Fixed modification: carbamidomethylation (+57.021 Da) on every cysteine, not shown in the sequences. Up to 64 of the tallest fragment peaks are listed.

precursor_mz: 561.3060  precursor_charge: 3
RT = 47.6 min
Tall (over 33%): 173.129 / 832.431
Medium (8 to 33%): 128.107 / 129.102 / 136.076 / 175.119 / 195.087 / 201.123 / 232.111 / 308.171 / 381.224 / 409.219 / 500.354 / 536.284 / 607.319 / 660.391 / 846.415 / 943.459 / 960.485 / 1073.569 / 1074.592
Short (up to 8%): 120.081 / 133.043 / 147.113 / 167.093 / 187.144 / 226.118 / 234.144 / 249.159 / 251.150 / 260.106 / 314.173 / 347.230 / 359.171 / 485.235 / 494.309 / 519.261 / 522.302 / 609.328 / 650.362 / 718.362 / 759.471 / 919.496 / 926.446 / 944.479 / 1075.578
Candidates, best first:
- TVTLGHIQPQAPTYR, 0.99
Chemical formula: C75H120N22O22 | Calculated monoisotopic mass: 1680.8948 Da | Mass error: +0.8 ppm | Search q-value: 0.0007 | From protein: Phospholipid-transporting ATPase 3 (ALA3, Q9XIE6) | Location: 22-36 | Observed mass: 1680.896 Da
Assignments: 175.119 [y1+] | 536.284 [y4+] | 607.319 [y5+] | 832.431 [y7+] | 960.485 [y8+] | 1073.569 [y9+] | 201.123 [b2+] | 609.328 [b6+] | 1075.578 [b10+] | 519.261 [y4-NH3+] | 718.362 [y6-NH3+] | 943.459 [y8-NH3+] | 173.129 [a2+] | 167.093 [int. GH-CO] | 195.087 [int. GH] | 226.118 [int. QP] | 251.150 [int. HI] | 308.171 [int. LGH] | 409.219 [int. TLGH] | 136.076 [Imm-Y]

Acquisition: Sample from Arabidopsis thaliana. Experimental condition: strain: Col-0; material: roots; treatment: naphthyl acetic acid; dose: 5 µM; time: 3 days after treatment (17 days growth); medium: 0.3x Murashige and Skoog, 1% sucrose, liquid; extract: anti-GFP co-immunoprecipitation of crosslinked microsomes. Digestion protease: trypsin. The instrument used was Q Exactive.